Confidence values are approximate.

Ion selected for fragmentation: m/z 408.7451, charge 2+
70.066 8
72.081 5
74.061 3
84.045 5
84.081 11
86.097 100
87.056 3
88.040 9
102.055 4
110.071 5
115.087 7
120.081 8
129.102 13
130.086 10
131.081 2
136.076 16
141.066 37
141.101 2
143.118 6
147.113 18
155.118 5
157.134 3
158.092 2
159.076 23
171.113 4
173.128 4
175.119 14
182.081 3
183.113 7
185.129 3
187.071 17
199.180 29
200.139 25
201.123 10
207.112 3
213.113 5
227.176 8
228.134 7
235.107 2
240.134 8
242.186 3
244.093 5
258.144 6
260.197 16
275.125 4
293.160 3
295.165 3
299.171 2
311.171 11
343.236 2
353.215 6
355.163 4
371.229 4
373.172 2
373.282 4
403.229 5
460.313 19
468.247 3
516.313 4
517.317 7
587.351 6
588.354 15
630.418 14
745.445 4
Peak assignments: immonium K-NH3 = 84.08; immonium L/I = 86.10; immonium D = 88.04; y1-H2O = 129.10; y1-NH3 = 130.09; y1 = 147.11; a2 = 159.08; b2 = 187.07; internal GIS-H2O = 240.13; y2-H2O = 242.19; b3 = 244.09; internal GIS = 258.14; y2 = 260.20; internal GISL = 371.23; internal DGIS = 373.17; y3 = 373.28; y4 = 460.31; y6 = 630.42; y7 = 745.45
Ranking:
- ADGISLLK	0.99
Elemental formula: C36H65N9O12
Calculated mass: 815.4753 Da
Precursor error: +0.5 ppm
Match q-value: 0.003
Protein: Large ribosomal subunit protein uL1 (rplA, A0A3F3H4S8)
Residues: 25-32
Species: Fructobacillus tropaeoli
Neutral mass: 815.476 Da
Peptide ends: one end was not made by the enzyme
Stretches of unproven order: none

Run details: Derived from Fructobacillus tropaeoli. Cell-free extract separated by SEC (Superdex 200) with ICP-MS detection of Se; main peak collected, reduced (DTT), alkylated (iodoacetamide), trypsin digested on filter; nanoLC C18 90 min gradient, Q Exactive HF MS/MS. Sample details: strain: CRL 2034; material: cell-free extract; medium: MRSf; time: 24 h growth; extract: size-exclusion chromatography selenium peak fraction, trypsin digest. Proteolysis was carried out with trypsin. Spectra from Q Exactive HF, fragmentation method HCD.